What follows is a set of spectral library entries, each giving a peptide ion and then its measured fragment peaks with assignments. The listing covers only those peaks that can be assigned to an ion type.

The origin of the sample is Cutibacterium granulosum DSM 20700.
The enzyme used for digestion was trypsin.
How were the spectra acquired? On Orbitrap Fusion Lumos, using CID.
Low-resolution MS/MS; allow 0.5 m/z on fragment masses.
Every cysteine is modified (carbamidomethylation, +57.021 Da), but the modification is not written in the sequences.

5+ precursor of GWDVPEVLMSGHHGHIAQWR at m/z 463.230
-----
	216.11;18% <a2>
	244.12;46% <b2>
	359.20;28% <b3>
	360.05;6% <b3 13C>
	430.22;24% <a4>
	473.15;60% <y12(3+)>
	489.38;12% <y3>
	510.89;100% <y13(3+)>
	543.80;70% <y14(3+)>
	555.26;17% <b5>
	556.26;7% <b5 13C>
	560.27;6% <y4>
	619.35;36% <y16(3+)>
	643.51;8% <y11(2+)>
	666.36;3% <b6-H2O>
	684.33;58% <b6>
	685.31;23% <b6 13C>
	783.43;31% <b7>
	784.39;13% <b7 13C>
-----
Estimated probability: 0.99

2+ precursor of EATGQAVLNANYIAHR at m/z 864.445
-----
	312.24;11% <y2>
	383.26;26% <y3>
	384.32;6% <y3 13C>
	469.34;11% <b5-H2O>
	496.32;15% <y4>
	540.26;34% <b6-H2O>
	558.29;11% <b6>
	621.40;5% <y11(2+)>
	639.30;23% <b7-H2O>
	657.35;10% <b7>
	659.38;14% <y5>
	752.36;8% <b8-H2O>
	764.70;15% <y14(2+)>
	770.48;7% <b8>
	773.49;24% <y6>
	844.56;24% <y7>
	845.52;16% <y7 13C>
	855.73;100% <prec-H2O(2+)>
	937.63;10% <b10-H2O>
	955.66;7% <b10>
	958.54;58% <y8>
	959.56;28% <y8 13C>
	1054.66;7% <y9-NH3>
	1069.65;5% <b11>
	1071.66;66% <y9>
	1170.67;23% <y10>
	1232.58;4% <b12>
	1241.80;22% <y11>
	1242.72;15% <y11 13C>
	1345.82;6% <b13>
	1346.99;4% <b13 13C>
	1553.96;5% <b15>
	1554.89;7% <b15 13C>
-----
Estimated probability: 0.99

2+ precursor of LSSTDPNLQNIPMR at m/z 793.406
-----
	270.13;5% <b3-H2O>
	385.33;5% <y3-H2O>
	403.22;100% <y3>
	404.34;6% <y3 13C>
	476.22;7% <a5>
	504.19;16% <b5>
	516.42;14% <y4>
	630.26;7% <y5>
	693.41;11% <y12(2+)>
	736.91;5% <y13(2+)>
	758.44;15% <y6>
	828.54;25% <b8>
	829.48;10% <b8 13C>
	871.57;6% <y7>
	956.55;8% <b9>
	1082.65;42% <y9>
	1083.72;21% <y9 13C>
	1165.60;9% <b11-H2O>
	1183.66;37% <b11>
	1184.85;16% <b11 13C>
	1197.59;7% <y10>
	1198.41;5% <y10 13C>
	1298.64;5% <y11>
-----
Estimated probability: 0.99

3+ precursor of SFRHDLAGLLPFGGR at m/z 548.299
-----
	267.15;2% <y5(2+)>
	289.13;3% <y3>
	378.76;2% <b6(2+)>
	414.18;5% <b7(2+)>
	436.26;5% <y4>
	499.46;46% <b9(2+)>
	533.29;100% <y5>
	534.35;22% <y5 13C>
	555.99;40% <b10(2+)>
	646.39;15% <y6>
	647.45;2% <y6 13C>
	816.52;5% <y8>
	817.60;2% <y8 13C>
	827.39;2% <b7>
	887.61;6% <y9>
	997.66;4% <b9>
	1110.79;5% <b10>
-----
Estimated probability: 0.99

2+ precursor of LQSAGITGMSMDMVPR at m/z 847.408
-----
	242.11;5% <b2>
	272.19;44% <y2>
	301.16;5% <a3>
	311.27;10% <b3-H2O>
	329.11;17% <b3>
	371.24;22% <y3>
	382.18;8% <b4-H2O>
	400.27;8% <b4>
	440.28;6% <b5-NH3>
	502.30;12% <y4>
	503.34;5% <y4 13C>
	552.28;7% <b6-H2O>
	570.26;15% <b6>
	617.43;17% <y5>
	653.29;15% <b7-H2O>
	671.47;7% <b7>
	710.33;7% <b8-H2O>
	726.82;18% <y14(2+)>
	728.39;14% <b8>
	748.29;16% <y6>
	835.37;56% <y7>
	836.50;12% <y7 13C>
	838.60;39% <prec-H2O(2+)>
	859.45;12% <b9>
	966.39;22% <y8>
	967.34;6% <y8 13C>
	1006.46;6% <y9-NH3>
	1023.55;53% <y9>
	1024.39;11% <y9 13C>
	1077.52;5% <b11>
	1124.60;100% <y10>
	1125.55;43% <y10 13C>
	1237.67;12% <y11>
	1294.69;33% <y12>
	1295.69;16% <y12 13C>
	1323.71;5% <b13>
	1365.75;10% <y13>
	1366.79;6% <y13 13C>
	1404.83;15% <b14-H2O>
	1422.74;52% <b14>
	1423.77;7% <b14 13C>
	1452.78;25% <y14>
	1453.74;11% <y14 13C>
	1519.74;5% <b15>
-----
Estimated probability: 0.99